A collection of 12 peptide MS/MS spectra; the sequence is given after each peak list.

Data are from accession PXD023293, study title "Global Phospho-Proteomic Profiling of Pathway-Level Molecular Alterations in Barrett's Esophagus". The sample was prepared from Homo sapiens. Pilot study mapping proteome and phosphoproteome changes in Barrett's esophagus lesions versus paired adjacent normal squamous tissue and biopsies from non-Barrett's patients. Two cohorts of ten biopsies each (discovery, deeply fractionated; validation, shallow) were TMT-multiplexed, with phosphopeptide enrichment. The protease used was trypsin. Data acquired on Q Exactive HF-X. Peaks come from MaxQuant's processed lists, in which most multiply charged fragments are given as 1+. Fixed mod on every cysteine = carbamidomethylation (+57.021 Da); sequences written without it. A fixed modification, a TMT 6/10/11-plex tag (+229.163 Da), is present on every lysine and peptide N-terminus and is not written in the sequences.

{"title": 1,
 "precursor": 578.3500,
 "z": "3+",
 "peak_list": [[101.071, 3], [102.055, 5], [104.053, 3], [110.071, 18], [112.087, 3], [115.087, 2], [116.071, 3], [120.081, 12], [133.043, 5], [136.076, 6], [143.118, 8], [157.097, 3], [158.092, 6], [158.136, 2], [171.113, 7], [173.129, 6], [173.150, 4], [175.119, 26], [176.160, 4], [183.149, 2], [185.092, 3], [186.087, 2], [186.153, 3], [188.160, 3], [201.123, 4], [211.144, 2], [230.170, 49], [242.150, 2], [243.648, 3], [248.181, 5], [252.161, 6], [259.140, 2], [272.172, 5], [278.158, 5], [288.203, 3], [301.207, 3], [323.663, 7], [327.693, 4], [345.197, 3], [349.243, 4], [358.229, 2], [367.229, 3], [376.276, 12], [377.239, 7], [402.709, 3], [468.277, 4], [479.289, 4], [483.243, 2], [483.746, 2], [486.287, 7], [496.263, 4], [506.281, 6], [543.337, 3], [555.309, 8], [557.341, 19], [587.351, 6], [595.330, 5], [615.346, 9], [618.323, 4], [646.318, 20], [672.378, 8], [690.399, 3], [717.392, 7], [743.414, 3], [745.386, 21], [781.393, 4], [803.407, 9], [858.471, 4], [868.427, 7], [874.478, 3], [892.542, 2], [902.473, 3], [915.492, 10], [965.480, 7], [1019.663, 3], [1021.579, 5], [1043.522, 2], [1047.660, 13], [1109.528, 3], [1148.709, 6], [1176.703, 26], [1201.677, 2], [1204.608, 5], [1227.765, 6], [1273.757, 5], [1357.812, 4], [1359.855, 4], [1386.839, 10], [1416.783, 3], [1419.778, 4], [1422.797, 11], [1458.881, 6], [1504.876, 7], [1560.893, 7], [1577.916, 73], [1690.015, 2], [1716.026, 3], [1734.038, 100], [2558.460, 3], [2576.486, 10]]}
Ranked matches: {"FEALKEPLATR": "99%"}
Ion assignments:
175.12: y1
557.34: y5
1227.77: y9
377.24: b1
506.28: b2
690.40: b4
1047.66: b5
1176.70: b6
1273.76: b7
1386.84: b8
158.09: y1-NH3
259.14: y2-NH3
349.24: a1
1019.66: a5
1148.71: a6
102.06: immonium E
112.09: immonium R-NH3
120.08: immonium F
230.17: tag ion

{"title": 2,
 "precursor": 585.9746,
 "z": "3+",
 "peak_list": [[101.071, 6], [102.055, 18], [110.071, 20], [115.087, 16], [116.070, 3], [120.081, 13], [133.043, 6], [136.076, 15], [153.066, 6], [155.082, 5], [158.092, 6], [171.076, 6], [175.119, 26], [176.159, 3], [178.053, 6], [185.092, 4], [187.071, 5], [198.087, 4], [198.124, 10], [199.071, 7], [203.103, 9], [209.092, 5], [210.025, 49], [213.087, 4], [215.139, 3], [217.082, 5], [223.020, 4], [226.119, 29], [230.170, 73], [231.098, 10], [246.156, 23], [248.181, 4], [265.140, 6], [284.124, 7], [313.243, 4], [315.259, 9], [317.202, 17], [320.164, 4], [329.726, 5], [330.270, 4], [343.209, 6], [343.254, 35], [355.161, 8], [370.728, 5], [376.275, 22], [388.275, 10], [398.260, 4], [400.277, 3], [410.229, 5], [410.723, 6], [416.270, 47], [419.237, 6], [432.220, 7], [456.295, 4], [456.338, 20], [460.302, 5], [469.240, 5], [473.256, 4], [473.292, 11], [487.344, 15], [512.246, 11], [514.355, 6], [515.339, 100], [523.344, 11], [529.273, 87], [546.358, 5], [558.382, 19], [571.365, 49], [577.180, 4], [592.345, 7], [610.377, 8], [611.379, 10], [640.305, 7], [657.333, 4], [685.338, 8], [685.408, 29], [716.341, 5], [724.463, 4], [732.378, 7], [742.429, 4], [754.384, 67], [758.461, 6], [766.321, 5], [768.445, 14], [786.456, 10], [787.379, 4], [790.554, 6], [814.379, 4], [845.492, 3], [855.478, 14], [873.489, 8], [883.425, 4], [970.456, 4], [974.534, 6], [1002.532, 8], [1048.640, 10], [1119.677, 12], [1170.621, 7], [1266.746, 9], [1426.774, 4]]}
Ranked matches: {"ILDNTSEPQPGEAR": "99%"}
Ion assignments:
175.12: y1
246.16: y2
432.22: y4
529.27: y5
265.14: y5++
657.33: y6
754.38: y7
883.43: y8
970.46: y9
343.25: b1
456.34: b2
571.37: b3
685.41: b4
786.46: b5
873.49: b6
1002.53: b7
158.09: y1-NH3
512.25: y5-NH3
640.31: y6-NH3
320.16: y6-H2O++
768.45: b5-H2O
855.48: b6-H2O
315.26: a1
758.46: a5
845.49: a6
974.53: a7
284.12: internal-PGE
355.16: internal-EPQ
101.07: immonium Q
102.06: immonium E
230.17: tag ion

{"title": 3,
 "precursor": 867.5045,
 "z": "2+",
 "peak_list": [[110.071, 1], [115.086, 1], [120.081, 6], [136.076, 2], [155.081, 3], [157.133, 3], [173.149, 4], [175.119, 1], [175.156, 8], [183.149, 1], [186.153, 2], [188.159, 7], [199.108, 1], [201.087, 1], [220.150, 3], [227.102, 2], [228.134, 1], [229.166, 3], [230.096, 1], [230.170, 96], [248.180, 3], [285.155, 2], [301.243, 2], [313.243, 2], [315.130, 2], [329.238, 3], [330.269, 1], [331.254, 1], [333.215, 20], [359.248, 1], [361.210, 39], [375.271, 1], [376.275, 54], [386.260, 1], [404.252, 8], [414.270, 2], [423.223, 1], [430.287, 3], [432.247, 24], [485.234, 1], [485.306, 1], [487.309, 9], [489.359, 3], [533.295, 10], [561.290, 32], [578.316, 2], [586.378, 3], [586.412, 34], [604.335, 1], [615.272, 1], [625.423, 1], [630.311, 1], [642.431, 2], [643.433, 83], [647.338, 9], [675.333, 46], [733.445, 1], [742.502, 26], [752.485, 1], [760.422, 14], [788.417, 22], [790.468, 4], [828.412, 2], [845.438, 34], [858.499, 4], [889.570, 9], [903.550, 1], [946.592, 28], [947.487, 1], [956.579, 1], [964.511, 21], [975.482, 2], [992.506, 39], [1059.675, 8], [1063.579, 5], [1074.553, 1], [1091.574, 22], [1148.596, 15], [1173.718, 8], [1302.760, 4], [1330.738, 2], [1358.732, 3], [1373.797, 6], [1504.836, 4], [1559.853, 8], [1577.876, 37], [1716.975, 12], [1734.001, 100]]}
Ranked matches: {"MAENLGFVGPLK": "99%"}
Ion assignments:
376.28: y1
489.36: y2
586.41: y3
643.43: y4
742.50: y5
889.57: y6
946.59: y7
1059.68: y8
1173.72: y9
1302.76: y10
1373.80: y11
361.21: b1
432.25: b2
561.29: b3
675.33: b4
788.42: b5
845.44: b6
992.51: b7
1091.57: b8
1148.60: b9
1358.73: b11
359.25: y1-NH3
625.42: y4-H2O
828.41: b6-NH3
975.48: b7-NH3
1074.55: b8-NH3
333.22: a1
404.25: a2
533.30: a3
647.34: a4
760.42: a5
964.51: a7
1063.58: a8
1330.74: a11
858.50: parent-H2O++
1734.00: parent
155.08: internal-GP
201.09: internal-AE
228.13: internal-NL
285.16: internal-NLG
315.13: internal-AEN
120.08: immonium F
230.17: tag ion

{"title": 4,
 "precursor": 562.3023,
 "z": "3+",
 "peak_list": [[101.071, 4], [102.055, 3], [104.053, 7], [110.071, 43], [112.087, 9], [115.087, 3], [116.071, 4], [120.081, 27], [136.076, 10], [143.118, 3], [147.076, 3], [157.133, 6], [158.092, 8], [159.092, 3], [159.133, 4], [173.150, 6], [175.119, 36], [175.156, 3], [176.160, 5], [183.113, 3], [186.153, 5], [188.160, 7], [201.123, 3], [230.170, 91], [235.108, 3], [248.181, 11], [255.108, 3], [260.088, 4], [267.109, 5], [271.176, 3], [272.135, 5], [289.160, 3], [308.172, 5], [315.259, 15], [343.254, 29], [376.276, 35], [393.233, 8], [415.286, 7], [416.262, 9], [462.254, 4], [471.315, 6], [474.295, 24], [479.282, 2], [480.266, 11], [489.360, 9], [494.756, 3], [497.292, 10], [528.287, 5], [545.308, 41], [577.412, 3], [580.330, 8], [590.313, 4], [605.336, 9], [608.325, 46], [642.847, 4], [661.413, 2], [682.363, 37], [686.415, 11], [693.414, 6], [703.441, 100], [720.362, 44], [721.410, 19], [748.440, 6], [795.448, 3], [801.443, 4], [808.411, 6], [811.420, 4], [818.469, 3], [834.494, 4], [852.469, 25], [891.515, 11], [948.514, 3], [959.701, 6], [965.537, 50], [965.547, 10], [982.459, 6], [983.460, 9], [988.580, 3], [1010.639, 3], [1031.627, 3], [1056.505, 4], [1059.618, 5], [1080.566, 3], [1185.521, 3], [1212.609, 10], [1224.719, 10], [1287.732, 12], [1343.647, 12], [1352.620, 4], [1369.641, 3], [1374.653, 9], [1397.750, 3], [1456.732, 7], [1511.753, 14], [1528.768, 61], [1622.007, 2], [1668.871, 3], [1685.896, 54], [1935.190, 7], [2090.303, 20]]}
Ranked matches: {"LMMDFDGKNR": "99%"}
Ion assignments:
175.12: y1
289.16: y2
703.44: y4
818.47: y5
965.54: y6
1080.57: y7
343.25: b1
474.30: b2
605.34: b3
720.36: b4
982.46: b6
158.09: y1-NH3
272.14: y2-NH3
686.42: y4-NH3
801.44: y5-NH3
948.51: y6-NH3
315.26: a1
104.05: immonium M
112.09: immonium R-NH3
120.08: immonium F
230.17: tag ion

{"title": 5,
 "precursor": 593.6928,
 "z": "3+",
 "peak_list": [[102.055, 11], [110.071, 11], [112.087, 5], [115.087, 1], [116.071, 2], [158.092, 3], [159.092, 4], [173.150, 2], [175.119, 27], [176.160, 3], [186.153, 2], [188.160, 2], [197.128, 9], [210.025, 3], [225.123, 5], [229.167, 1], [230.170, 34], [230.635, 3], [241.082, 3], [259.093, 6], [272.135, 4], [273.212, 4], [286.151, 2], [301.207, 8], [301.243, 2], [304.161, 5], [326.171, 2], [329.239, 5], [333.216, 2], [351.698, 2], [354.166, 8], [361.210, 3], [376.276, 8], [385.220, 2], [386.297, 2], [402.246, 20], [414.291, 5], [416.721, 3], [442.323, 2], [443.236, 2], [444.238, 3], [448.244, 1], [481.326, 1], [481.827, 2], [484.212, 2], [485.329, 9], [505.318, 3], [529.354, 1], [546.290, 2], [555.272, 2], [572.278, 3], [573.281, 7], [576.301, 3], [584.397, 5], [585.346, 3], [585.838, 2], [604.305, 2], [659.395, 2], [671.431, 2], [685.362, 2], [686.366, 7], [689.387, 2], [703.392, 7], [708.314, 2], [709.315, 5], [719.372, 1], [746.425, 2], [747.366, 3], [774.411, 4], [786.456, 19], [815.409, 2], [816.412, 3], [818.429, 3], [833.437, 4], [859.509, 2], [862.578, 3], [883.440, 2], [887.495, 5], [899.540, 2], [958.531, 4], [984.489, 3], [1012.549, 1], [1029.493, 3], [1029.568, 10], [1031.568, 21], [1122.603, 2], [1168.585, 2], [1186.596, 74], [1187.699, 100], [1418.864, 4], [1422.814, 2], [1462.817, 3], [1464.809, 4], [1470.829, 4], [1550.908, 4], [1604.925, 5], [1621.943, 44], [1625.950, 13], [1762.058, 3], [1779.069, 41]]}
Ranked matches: {"MSQLEVKEK": "90%"}
Ion assignments:
376.28: y1
505.32: y2
862.58: y3
481.33: y4++
1418.86: y8
361.21: b1
448.24: b2
576.30: b3
689.39: b4
818.43: b5
333.22: a1
1779.07: parent
102.06: immonium E
230.17: tag ion
481.83: y4++ isotope

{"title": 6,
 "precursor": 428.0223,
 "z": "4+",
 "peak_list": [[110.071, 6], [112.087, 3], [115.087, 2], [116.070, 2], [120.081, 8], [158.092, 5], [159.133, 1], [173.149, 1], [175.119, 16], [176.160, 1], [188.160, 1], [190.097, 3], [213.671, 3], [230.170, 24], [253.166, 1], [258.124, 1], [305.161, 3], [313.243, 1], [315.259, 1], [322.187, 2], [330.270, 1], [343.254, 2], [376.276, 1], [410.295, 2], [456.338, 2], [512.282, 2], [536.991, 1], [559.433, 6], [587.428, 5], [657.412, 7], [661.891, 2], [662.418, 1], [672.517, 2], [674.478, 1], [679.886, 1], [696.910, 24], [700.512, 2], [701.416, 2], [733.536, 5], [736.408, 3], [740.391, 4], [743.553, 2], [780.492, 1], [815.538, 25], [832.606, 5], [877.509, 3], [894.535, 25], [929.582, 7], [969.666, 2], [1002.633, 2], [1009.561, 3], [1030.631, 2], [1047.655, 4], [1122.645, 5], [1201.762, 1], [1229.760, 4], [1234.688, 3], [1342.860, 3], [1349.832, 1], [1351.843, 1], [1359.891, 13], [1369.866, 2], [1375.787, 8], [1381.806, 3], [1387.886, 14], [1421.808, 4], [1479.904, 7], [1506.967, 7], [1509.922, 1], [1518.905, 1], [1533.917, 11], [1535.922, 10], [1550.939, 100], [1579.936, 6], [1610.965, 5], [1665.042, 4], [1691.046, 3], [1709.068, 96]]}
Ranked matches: {"KLDNTKFR": "99%"}
Ion assignments:
175.12: y1
322.19: y2
780.49: y4
894.54: y5
1009.56: y6
1122.65: y7
587.43: b1
700.51: b2
815.54: b3
929.58: b4
1030.63: b5
1387.89: b6
158.09: y1-NH3
305.16: y2-NH3
662.42: y3-NH3
877.51: y5-NH3
1369.87: b6-H2O
559.43: a1
672.52: a2
1002.63: a5
1359.89: a6
1709.07: parent
112.09: immonium R-NH3
120.08: immonium F
230.17: tag ion

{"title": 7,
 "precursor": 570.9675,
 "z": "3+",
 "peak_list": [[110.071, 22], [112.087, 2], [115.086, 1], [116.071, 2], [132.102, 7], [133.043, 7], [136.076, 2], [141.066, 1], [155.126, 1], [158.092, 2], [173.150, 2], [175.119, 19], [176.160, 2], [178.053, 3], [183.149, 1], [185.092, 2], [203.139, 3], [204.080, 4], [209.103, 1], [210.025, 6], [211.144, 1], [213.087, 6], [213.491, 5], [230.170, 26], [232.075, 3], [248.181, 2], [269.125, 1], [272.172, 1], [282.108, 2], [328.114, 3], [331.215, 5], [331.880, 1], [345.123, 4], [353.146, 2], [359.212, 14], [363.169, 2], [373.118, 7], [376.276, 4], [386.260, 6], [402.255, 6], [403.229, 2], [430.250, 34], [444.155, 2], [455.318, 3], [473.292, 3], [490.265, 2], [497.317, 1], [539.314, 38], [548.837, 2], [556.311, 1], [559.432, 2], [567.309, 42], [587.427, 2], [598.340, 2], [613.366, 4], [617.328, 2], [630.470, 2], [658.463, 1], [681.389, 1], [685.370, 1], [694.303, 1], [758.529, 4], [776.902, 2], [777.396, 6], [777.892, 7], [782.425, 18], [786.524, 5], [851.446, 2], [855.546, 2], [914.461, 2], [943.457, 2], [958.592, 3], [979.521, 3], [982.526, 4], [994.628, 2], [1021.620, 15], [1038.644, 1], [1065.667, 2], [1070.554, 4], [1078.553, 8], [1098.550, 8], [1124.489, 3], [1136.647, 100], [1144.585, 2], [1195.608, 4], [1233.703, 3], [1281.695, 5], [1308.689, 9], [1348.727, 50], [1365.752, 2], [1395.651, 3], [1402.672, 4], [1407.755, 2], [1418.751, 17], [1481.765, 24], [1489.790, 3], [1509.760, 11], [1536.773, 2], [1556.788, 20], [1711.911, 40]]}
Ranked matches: {"EAHPKDPDCAL": "99%"}
Ion assignments:
132.10: y1
203.14: y2
363.17: y3
1144.59: y8
359.21: b1
430.25: b2
567.31: b3
1021.62: b5
1136.65: b6
1233.70: b7
1348.73: b8
331.22: a1
402.26: a2
539.31: a3
185.09: internal-DP-CO
204.08: internal-CA-CO
209.10: internal-AH
213.09: internal-DP
232.08: internal-CA
328.11: internal-DPD
373.12: internal-PDC
444.16: internal-PDCA
455.32: internal-PK
473.29: internal-KD
685.37: internal-KDPD
782.43: internal-PKDPD
110.07: immonium H
133.04: immonium C(cam)
230.17: tag ion

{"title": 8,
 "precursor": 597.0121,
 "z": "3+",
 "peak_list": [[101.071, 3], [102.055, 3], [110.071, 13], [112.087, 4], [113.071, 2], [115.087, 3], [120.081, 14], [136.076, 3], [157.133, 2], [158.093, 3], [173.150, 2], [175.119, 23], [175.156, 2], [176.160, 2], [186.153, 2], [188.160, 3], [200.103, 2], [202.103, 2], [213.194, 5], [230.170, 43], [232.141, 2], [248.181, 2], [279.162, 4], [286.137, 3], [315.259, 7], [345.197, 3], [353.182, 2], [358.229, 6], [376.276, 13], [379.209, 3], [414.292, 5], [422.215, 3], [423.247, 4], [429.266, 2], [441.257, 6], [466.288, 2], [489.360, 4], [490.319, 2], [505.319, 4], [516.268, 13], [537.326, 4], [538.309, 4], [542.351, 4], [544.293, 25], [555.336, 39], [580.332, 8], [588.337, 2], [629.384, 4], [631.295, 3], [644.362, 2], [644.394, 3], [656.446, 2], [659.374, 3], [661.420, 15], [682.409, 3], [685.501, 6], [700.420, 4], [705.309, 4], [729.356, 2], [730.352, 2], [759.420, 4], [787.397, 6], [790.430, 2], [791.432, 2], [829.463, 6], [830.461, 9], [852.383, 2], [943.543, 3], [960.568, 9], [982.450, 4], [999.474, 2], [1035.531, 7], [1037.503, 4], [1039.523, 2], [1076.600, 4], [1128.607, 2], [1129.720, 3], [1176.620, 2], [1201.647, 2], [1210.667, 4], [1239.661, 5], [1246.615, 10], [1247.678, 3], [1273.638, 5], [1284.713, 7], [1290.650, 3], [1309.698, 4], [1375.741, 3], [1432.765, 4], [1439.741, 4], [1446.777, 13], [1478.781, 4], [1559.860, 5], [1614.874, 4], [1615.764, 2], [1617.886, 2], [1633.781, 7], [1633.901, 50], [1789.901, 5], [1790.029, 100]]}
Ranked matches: {"IAQSAELADREK": "99%"}
Ion assignments:
376.28: y1
505.32: y2
661.42: y3
960.57: y6
1247.68: y9
1375.74: y10
1446.78: y11
414.29: b2
542.35: b3
629.38: b4
700.42: b5
829.46: b6
1128.61: b9
1284.71: b10
644.39: y3-NH3
759.42: y4-NH3
830.46: y5-NH3
943.54: y6-NH3
682.41: b5-H2O
315.26: a1
101.07: immonium Q
102.06: immonium E
112.09: immonium R-NH3
230.17: tag ion

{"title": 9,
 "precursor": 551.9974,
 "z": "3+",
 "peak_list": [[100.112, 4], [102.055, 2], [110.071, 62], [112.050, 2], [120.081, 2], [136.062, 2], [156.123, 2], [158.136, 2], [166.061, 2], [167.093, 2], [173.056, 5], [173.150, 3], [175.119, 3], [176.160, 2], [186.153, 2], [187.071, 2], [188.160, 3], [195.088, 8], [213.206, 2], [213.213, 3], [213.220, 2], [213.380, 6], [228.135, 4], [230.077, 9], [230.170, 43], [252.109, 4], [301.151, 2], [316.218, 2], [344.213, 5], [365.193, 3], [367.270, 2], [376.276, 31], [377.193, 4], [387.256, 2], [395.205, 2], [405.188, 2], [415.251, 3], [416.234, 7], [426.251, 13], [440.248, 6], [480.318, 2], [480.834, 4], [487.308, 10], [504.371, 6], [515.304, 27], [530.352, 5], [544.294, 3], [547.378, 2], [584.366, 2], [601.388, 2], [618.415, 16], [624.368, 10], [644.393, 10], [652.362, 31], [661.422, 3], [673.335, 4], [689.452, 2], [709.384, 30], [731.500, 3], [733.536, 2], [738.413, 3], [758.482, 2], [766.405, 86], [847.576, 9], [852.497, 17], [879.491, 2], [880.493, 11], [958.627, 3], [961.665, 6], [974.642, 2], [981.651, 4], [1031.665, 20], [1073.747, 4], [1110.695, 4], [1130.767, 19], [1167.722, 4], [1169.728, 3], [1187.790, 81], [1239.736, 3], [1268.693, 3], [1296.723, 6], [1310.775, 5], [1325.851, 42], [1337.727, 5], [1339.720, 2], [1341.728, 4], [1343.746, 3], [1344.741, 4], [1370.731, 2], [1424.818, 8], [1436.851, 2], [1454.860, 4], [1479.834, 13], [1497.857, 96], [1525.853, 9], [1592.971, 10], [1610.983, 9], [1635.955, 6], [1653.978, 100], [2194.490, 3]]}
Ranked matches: {"NAEEFTKK": "90%"}
Ion assignments:
376.28: y1
733.54: y2
367.27: y2++
981.65: y4
1110.70: y5
1239.74: y6
1310.78: y7
344.21: b1
415.25: b2
544.29: b3
673.34: b4
316.22: a1
387.26: a2
1653.98: parent
102.06: immonium E
120.08: immonium F
230.17: tag ion

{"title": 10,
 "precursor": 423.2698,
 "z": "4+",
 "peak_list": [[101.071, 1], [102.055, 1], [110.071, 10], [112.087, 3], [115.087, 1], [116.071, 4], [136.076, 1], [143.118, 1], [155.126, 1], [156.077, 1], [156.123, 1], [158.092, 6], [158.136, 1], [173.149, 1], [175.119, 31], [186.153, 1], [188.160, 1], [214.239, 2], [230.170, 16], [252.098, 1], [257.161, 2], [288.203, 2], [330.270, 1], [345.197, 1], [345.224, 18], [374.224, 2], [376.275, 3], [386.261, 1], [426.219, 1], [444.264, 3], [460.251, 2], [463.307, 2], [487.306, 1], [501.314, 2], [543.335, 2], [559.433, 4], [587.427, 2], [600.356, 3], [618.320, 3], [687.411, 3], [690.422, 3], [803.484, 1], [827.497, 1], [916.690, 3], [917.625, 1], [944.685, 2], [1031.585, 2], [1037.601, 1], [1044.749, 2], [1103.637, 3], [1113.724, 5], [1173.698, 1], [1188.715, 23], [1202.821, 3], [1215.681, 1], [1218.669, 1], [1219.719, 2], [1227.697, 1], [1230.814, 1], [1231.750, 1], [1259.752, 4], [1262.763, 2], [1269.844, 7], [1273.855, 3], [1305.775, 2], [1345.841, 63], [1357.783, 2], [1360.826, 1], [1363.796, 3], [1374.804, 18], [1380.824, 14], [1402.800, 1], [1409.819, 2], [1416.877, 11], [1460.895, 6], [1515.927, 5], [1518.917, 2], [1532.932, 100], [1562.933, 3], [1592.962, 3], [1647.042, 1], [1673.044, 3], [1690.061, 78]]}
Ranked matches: {"KKQGTDAVR": "99%"}
Ion assignments:
175.12: y1
345.22: y3
460.25: y4
618.32: y6
1103.64: y8
587.43: b1
944.69: b2
1230.81: b5
1345.84: b6
1416.88: b7
158.09: y1-NH3
257.16: y2-NH3
559.43: a1
916.69: a2
1044.75: a3
1202.82: a5
1690.06: parent
101.07: immonium Q
112.09: immonium R-NH3
230.17: tag ion

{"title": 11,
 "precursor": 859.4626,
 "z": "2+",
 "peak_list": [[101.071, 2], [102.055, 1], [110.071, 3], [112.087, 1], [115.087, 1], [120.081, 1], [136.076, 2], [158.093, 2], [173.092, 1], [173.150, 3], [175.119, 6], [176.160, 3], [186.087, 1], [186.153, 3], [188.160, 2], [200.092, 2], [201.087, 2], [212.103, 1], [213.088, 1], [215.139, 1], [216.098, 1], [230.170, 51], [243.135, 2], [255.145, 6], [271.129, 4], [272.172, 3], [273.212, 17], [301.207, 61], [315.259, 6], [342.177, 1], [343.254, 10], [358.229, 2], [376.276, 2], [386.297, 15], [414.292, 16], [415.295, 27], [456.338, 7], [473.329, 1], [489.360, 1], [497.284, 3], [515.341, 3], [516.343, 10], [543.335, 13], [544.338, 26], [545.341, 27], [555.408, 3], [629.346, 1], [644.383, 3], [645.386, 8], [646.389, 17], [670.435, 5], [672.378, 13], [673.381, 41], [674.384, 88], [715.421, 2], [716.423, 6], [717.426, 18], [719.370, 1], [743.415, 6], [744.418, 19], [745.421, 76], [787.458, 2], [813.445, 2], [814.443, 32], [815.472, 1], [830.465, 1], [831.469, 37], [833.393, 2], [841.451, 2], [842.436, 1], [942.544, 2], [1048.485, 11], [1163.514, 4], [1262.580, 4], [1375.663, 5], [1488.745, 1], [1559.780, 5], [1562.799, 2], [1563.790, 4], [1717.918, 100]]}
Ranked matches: {"LLVDSQGLSGCSPR": "90%"}
Ion assignments:
175.12: y1
272.17: y2
833.39: y8
1048.49: y10
1163.51: y11
1262.58: y12
1375.66: y13
343.25: b1
456.34: b2
555.41: b3
670.44: b4
942.54: b7
158.09: y1-NH3
255.15: y2-NH3
342.18: y3-NH3
315.26: a1
1717.92: parent
101.07: immonium Q
112.09: immonium R-NH3
230.17: tag ion

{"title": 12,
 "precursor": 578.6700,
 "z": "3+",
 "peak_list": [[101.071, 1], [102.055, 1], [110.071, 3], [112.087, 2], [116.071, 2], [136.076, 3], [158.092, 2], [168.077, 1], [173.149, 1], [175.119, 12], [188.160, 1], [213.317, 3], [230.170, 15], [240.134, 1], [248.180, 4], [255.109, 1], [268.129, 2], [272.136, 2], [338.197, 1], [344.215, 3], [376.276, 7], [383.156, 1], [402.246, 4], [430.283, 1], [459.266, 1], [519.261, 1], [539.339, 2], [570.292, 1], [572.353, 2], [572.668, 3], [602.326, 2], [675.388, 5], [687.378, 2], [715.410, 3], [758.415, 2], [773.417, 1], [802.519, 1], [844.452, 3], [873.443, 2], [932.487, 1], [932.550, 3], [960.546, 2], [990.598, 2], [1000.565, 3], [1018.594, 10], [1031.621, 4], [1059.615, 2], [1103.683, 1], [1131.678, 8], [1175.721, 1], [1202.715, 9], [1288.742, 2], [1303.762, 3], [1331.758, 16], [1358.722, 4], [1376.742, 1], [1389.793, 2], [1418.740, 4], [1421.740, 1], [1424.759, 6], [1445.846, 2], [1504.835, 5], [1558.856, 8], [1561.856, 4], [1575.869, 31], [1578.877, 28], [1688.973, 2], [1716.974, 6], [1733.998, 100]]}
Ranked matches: {"NTKSEIAELNR selected as M+1": "90%"}
Ion assignments:
175.12: y1
402.25: y3
602.33: y5
715.41: y6
844.45: y7
1288.74: y9
1389.79: y10
344.22: b1
802.52: b3
1018.59: b5
1131.68: b6
1202.72: b7
1331.76: b8
158.09: y1-NH3
272.14: y2-NH3
990.60: a5
1103.68: a6
1303.76: a8
675.39: internal-TKSE
102.06: immonium E
112.09: immonium R-NH3
230.17: tag ion